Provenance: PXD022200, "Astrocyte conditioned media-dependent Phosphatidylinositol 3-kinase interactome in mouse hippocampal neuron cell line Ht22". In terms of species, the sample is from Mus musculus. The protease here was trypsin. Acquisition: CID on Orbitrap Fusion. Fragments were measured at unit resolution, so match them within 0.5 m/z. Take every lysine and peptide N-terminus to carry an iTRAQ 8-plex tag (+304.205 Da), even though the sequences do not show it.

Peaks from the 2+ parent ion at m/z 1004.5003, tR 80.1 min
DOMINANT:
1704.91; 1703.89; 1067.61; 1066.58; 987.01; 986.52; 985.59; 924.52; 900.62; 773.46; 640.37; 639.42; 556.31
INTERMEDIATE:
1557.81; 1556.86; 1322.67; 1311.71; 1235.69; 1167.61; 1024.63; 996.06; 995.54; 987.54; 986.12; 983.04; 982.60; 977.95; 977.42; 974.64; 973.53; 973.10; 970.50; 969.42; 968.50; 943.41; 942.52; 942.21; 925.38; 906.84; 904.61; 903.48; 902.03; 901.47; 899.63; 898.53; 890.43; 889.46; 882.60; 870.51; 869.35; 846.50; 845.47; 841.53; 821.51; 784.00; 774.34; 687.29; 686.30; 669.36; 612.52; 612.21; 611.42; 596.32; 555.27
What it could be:
#1 FGSTGSTPPVSPTPSER - 90%
Theoretical neutral mass: 2007.0216 Da
Mass error: -17.7 ppm
Explained intensity: 36%
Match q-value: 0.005
Protein match: Myocardin-related transcription factor A (Mrtfa, Q8K4J6)
Marked peaks: 686.30 y6; 773.46 y7; 1066.58 y10; 1167.61 y11; 1311.71 y13; 1556.86 y16; 596.32 b3; 841.53 b6; 942.52 b7; 1235.69 b10; 1322.67 b11; 1704.91 b15; 924.52 b7-H2O; 995.54 p-H2O(2+); 687.29 y6 M+1; 774.34 y7 M+1; 925.38 b7-H2O M+1; 943.41 b7 M+1; 1067.61 y10 M+1; 1557.81 y16 M+1